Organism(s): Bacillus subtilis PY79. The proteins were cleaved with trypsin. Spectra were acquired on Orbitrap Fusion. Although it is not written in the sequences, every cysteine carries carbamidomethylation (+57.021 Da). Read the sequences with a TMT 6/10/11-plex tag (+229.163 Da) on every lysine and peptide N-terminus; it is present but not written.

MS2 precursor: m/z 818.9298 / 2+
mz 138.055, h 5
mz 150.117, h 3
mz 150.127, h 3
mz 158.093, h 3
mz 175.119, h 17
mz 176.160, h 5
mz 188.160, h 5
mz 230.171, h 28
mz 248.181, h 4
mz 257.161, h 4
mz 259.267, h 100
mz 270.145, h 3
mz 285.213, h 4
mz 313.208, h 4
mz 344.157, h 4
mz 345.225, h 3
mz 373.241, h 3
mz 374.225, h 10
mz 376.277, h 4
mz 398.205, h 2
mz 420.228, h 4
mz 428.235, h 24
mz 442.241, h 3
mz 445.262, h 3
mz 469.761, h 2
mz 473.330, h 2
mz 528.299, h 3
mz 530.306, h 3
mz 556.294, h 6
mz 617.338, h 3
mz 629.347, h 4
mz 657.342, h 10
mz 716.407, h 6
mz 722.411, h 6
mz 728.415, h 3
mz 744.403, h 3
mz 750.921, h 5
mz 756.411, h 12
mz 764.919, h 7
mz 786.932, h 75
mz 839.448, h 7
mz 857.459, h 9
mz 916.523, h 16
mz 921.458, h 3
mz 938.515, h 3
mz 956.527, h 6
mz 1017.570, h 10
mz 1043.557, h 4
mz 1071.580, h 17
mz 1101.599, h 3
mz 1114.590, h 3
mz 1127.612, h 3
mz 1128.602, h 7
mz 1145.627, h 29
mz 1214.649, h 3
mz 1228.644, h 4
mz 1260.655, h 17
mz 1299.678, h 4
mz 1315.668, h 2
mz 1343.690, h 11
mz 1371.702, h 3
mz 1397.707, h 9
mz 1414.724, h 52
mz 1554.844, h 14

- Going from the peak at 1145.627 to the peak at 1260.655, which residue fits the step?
  Observed 115.028, residue mass 115.027, matched to aspartate (D).

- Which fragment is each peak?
  prec-CH4SO++ at 786.932, y11 at 1145.627, tag ion at 230.171, b2-CH4SO at 428.235, y1 at 175.119, y12 at 1260.655, y9 at 916.523, b5-CH4SO at 756.411, y10 at 1017.570, b4-CH4SO at 657.342, b6-CH4SO at 857.459, y11-NH3 at 1128.602, b3-CH4SO at 556.294, b7-CH4SO at 956.527, y7 at 716.407, b8-CH4SO at 1043.557, b10-CH4SO at 1228.644, b11-CH4SO at 1299.678, y2-NH3 at 257.161, y1-NH3 at 158.093, y6 at 617.338, b9-CH4SO at 1114.590, y3 at 345.225, y5 at 530.306, y4-NH3 at 442.241, y11-H2O at 1127.612, b6 at 921.458

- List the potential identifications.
  #1 M(+15.99)DQTVTVSANAVR (confidence 99%)

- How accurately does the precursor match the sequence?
  The calculated value is m/z 818.9299, and the resulting error is -0.2 ppm.

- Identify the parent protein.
  D-alanyl-D-alanine carboxypeptidase DacB (dacB, P35150), residues 76 to 88.